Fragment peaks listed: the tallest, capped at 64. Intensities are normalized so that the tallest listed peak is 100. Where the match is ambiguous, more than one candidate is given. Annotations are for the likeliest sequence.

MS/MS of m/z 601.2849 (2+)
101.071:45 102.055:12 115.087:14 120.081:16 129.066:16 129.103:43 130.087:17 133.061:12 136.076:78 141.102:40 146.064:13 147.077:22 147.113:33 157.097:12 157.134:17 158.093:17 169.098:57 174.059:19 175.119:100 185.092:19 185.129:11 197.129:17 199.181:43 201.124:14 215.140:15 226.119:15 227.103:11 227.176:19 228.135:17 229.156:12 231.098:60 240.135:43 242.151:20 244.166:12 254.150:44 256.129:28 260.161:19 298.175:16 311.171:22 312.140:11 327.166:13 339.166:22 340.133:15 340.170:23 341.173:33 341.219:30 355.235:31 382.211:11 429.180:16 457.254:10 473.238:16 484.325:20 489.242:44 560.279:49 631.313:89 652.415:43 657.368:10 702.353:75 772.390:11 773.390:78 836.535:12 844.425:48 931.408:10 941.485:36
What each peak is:
- 102.055: imm E
- 146.064: a1
- 158.093: y1-NH3
- 174.059: b1
- 175.119: y1
- 240.135: int PAA
- 256.129: int SPA
- 311.171: int PAAA
- 327.166: int SPAA
- 340.133: b3-H2O
- 382.211: int PAAAA
- 429.180: b4
- 489.242: y5
- 560.279: y6
- 631.313: y7
- 702.353: y8
- 773.390: y9
- 844.425: y10
- 941.485: y11
Plausible peptides:
* (ac)-MSPAAAAAGAGER | almost certain, 99%
Mods: acetylation on the N-terminus | Molecular formula: C48H80N16O18S | Calculated monoisotopic mass: 1200.5557 Da | Precursor error: -0.4 ppm | Intensity explained: 40% | Bond coverage: 9 of 12 | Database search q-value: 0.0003 | Neutral mass: 1200.555 Da

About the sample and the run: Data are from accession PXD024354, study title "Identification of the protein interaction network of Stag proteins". Sample species: Homo sapiens. Sample conditions: strain: HCT116 RAD21-mAID-mClover OsTIR1; material: chromatin-bound protein immunoprecipitate. The peptides come from proteins digested with trypsin. Instrument for these spectra: Q Exactive. Fragment m/z values are singly charged equivalents where a charge could be assigned, and as recorded otherwise.